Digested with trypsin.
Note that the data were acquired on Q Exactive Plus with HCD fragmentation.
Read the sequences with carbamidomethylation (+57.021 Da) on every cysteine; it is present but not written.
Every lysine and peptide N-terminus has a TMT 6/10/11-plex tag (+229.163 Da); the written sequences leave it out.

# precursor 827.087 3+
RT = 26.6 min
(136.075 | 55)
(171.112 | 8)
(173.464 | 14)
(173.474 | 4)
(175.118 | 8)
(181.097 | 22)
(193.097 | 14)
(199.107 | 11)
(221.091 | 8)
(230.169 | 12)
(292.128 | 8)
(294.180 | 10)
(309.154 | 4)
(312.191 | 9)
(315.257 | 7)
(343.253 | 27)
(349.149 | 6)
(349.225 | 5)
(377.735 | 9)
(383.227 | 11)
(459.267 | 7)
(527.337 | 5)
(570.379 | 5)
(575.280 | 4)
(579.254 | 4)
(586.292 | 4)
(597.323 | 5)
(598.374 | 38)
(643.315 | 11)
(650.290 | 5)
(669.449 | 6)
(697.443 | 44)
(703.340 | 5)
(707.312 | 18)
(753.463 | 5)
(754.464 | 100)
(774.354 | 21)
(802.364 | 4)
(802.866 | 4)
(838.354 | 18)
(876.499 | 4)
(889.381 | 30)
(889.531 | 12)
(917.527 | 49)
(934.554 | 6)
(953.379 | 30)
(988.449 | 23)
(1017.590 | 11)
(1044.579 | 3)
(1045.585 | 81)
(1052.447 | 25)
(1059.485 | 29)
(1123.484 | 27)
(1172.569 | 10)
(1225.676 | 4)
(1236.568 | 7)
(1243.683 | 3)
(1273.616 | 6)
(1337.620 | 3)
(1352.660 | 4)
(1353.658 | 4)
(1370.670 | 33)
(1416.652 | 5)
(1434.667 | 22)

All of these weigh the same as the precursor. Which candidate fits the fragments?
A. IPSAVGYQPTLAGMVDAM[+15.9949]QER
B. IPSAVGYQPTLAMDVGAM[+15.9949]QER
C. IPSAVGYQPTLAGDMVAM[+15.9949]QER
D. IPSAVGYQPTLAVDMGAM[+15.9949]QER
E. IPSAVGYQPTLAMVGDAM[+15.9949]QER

IPSAVGYQPTLAVDMGAM[+15.9949]QER (D). For the b and y ions, the match counts are 16 for A, 17 for B, 16 for C, 19 for D and 16 for E.

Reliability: secure, 99%
Peak labels: y1 (175.12) | y4 (579.25) | y5 (650.29) | y6 (707.31) | y7 (838.35) | y8 (953.38) | y9 (1052.45) | y10 (1123.48) | y11 (1236.57) | y12 (1337.62) | y13 (1434.67) | b1 (343.25) | b3 (527.34) | b4 (598.37) | b5 (697.44) | b6 (754.46) | b7 (917.53) | b8 (1045.59) | b10 (1243.68) | y5-CH4SO (586.29) | y6-CH4SO (643.32) | y7-CH4SO (774.35) | y8-CH4SO (889.38) | y9-CH4SO (988.45) | y10-CH4SO (1059.49) | y11-CH4SO (1172.57) | y12-CH4SO (1273.62) | y13-CH4SO (1370.67) | y13-H2O (1416.65) | b10-H2O (1225.68) | a1 (315.26) | a4 (570.38) | a5 (669.45) | a7 (889.53) | a8 (1017.59) | int(AV) (171.11) | int(PT-H2O) (181.10) | int(GY-CO) (193.10) | int(PT) (199.11) | int(GY) (221.09) | int(YQ) (292.13) | int(PTL-H2O) (294.18) | int(PTL) (312.19) | int(GYQ) (349.15) | int(PTLA) (383.23) | int(PSAVGY) (575.28) | int(PTLAVD) (597.32) | Y immonium (136.08) | whole tag (230.17)